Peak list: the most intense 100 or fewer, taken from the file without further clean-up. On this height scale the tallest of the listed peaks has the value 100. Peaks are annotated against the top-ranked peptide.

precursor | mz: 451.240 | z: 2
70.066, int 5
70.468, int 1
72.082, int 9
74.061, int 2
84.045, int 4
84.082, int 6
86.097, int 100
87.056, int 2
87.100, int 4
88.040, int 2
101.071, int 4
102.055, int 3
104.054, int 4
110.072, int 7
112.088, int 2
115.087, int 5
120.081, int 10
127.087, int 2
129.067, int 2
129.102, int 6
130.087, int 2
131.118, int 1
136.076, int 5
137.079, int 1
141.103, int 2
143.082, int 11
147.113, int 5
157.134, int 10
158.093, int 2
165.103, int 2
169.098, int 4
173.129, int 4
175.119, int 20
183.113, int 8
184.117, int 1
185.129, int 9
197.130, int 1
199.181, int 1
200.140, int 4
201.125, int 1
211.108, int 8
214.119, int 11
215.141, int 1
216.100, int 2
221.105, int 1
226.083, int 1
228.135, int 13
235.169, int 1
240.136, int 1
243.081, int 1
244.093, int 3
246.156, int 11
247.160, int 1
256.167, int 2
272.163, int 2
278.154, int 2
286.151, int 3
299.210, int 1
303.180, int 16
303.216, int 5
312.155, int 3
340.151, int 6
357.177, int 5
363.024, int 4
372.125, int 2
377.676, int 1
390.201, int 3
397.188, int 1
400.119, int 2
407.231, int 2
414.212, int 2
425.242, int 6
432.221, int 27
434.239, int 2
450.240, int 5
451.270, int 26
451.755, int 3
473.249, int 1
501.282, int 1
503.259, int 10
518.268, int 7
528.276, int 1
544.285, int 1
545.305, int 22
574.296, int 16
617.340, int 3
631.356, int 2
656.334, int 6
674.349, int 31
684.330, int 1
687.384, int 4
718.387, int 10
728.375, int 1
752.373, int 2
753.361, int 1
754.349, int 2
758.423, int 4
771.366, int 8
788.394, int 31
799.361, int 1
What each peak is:
175.119: y1 +R
303.180: y2 +Q
432.221: y3 +E
545.305: y4 +L
674.349: y5 +E
788.394: y6 +N
228.135: b2 +LN
357.177: b3 +E
158.093: y1-NH3
286.151: y2-NH3
414.212: y3-H2O
528.276: y4-NH3
656.334: y5-H2O
771.366: y6-NH3
211.108: b2-NH3
340.151: b3-NH3
200.140: a2
216.100: internal-NE-CO
226.083: internal-NE-H2O
244.093: internal-NE
84.045: imm. E-H2O
86.097: imm. L/I
87.056: imm. N
101.071: imm. Q
102.055: imm. E
112.088: imm. R-NH3
87.100: imm. L/I 13C
Candidate: LNELEQR
Match confidence: 0.99
PTMs: none
Calculated mass: 900.4665 Da
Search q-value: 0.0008
Neutral mass: 900.465 Da

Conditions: The biological source of the sample is Enterobacter cloacae. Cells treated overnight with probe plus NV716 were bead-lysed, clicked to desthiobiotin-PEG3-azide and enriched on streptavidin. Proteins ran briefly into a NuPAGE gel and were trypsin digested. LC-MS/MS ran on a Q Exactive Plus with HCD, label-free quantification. Sample conditions: strain: ATCC 23355; material: cell lysate; extract: streptavidin enrichment of click-labelled proteins. Digestion protease: trypsin. The mass spectrometer was Q Exactive Plus. Where isotope peaks gave a fragment's charge, it was converted to its singly charged m/z.